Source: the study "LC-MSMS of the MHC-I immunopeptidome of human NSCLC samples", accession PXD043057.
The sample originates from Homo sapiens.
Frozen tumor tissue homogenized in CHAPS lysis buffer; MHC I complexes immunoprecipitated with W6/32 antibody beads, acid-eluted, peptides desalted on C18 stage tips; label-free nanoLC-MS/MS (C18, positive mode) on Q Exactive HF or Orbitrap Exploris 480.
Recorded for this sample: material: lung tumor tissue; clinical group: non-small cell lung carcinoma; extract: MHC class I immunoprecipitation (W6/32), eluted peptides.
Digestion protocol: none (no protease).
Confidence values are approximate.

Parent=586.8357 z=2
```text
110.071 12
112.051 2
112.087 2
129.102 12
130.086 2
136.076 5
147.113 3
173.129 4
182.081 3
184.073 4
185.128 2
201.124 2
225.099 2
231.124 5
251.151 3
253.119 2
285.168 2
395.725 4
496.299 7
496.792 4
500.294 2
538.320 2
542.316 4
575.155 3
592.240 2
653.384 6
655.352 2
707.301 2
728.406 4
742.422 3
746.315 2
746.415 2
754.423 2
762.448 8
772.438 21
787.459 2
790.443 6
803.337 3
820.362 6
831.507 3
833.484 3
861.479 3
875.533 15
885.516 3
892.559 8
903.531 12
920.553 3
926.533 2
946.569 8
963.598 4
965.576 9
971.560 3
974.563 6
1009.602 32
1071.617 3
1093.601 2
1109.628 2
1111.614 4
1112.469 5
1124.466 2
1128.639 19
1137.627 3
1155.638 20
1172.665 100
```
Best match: TQRRKHLAY, 0.99
PTMs: none
Monoisotopic mass: 1171.6574 Da
Intensity explained: 43%
Cleavages seen: 5 of 8
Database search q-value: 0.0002
Protein: Small G protein signaling modulator 3 (SGSM3, Q96HU1)
Protein positions: 368-376
Organism: Homo sapiens
Precursor neutral mass: 1171.657 Da
What each peak is:
* 110.071 = imm(H)
* 112.087 = imm(R-NH3)
* 136.076 = imm(Y)
* 182.081 = y1
* 253.119 = y2
* 395.725 = b6-NH3²⁺
* 496.299 = b8²⁺
* 542.316 = b4
* 653.384 = b5-NH3
* 787.459 = y6
* 790.443 = b6-NH3
* 892.559 = a7
* 903.531 = b7-NH3
* 920.553 = b7
* 926.533 = y7-NH3
* 974.563 = b8-NH3
* 1071.617 = y8
* 1172.665 = prec